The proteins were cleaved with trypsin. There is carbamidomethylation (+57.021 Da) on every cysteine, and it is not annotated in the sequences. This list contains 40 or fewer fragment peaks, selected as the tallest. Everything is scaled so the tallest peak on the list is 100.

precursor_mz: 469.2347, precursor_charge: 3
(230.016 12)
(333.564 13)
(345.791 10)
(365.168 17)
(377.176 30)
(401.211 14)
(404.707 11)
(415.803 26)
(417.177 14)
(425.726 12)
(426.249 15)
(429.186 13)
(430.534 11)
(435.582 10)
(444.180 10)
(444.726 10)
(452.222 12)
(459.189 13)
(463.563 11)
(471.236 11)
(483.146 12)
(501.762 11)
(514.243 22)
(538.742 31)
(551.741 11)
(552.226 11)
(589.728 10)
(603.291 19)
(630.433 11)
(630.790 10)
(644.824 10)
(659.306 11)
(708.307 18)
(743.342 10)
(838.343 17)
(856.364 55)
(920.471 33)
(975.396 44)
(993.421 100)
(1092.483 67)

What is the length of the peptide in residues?
12 residues long.

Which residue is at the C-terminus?
Arginine (R)

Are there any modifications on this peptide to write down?
No, none.

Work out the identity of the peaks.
{"377.176": "y3", "856.364": "y7", "993.421": "y8", "1092.483": "y9", "603.291": "y10^2", "463.563": "precursor-NH3^3"}

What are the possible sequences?
VTIVHNNNHSDR, very strong